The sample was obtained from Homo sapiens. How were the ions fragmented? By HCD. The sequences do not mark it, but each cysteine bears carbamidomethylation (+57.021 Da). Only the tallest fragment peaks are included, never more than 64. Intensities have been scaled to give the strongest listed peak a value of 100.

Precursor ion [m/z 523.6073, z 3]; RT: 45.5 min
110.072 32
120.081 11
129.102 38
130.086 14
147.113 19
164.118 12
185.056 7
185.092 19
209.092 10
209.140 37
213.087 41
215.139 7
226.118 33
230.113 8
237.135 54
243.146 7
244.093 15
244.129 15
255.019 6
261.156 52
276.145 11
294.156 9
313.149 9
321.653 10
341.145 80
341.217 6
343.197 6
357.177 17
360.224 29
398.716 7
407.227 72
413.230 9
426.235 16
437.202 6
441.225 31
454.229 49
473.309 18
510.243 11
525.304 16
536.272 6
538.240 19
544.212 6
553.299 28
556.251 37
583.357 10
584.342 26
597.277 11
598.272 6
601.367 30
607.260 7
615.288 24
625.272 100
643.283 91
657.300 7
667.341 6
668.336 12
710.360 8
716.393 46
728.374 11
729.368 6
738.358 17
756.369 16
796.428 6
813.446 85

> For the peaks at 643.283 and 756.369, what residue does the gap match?
The difference is 113.086, which corresponds to leucine or isoleucine (L/I), residue mass 113.084.

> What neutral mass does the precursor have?
Subtract 1.00728 from the m/z and multiply the result by 3: 1567.800 Da.

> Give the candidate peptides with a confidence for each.
#1 HVGFDSLPDQLVNK [0.99]

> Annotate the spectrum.
147.113 -> y1; 261.156 -> y2; 360.224 -> y3; 473.309 -> y4; 601.367 -> y5; 716.393 -> y6; 813.446 -> y7; 407.227 -> y7^2; 237.135 -> b2; 294.156 -> b3; 441.225 -> b4; 556.251 -> b5; 643.283 -> b6; 756.369 -> b7; 129.102 -> y1-H2O; 130.086 -> y1-NH3; 243.146 -> y2-H2O; 244.129 -> y2-NH3; 343.197 -> y3-NH3; 584.342 -> y5-NH3; 398.716 -> y7-NH3^2; 276.145 -> b3-H2O; 538.240 -> b5-H2O; 625.272 -> b6-H2O; 738.358 -> b7-H2O; 209.140 -> a2; 413.230 -> a4; 615.288 -> a6; 728.374 -> a7; 185.092 -> int. PD-CO; 213.087 -> int. PD; 244.093 -> int. DQ; 341.145 -> int. PDQ; 341.217 -> int. QLV; 357.177 -> int. DQL; 454.229 -> int. LPDQ; 553.299 -> int. PDQLV; 667.341 -> int. PDQLVN; 110.072 -> imm H; 120.081 -> imm F

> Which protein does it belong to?
Septin-6 (SEPTIN6, Q14141), residues 22 to 35; it is shared, with other genes numbering 1.

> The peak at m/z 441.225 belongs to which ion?
The m/z 441.225 peak is b4, meaning the first 4 residues (HVGF), charge 1+.

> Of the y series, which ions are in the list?
y1, y2, y3, y4, y5, y6 and y7.